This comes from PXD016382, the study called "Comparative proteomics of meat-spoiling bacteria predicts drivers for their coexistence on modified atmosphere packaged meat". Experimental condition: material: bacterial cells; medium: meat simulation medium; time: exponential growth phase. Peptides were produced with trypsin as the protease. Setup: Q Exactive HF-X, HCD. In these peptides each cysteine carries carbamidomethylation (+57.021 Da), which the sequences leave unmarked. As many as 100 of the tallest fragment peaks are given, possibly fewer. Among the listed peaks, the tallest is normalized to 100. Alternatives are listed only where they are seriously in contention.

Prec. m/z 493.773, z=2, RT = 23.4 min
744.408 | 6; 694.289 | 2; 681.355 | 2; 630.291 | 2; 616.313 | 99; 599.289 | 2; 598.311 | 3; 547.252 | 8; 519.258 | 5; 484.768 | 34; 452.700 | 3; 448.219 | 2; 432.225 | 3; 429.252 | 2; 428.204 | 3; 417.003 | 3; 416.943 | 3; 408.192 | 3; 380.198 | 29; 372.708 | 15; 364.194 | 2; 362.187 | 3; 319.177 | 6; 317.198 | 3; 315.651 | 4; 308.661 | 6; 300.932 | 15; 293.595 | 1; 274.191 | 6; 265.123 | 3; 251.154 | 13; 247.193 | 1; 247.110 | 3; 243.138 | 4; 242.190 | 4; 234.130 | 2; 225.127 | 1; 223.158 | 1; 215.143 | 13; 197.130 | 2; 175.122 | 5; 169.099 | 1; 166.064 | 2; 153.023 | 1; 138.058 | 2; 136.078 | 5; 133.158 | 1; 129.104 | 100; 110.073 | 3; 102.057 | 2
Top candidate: ELKPAEGSR, 99%
Modifications: none
Molecular formula: C41H71N13O15
Cleavages seen: 7 of 8
Precursor neutral mass: 985.531 Da
Specificity: one end was not made by the enzyme
Matched peaks: 102.057 a1, 169.099 int PA, 175.122 y1, 215.143 a2, 225.127 b2-H2O, 242.190 int LK, 243.138 b2, 308.661 y6++, 319.177 y3, 364.194 y7-NH3++, 372.708 y7++, 429.252 y8++, 448.219 y4, 484.768 precursor-H2O++, 519.258 y5, 599.289 y6-NH3, 616.313 y6, 744.408 y7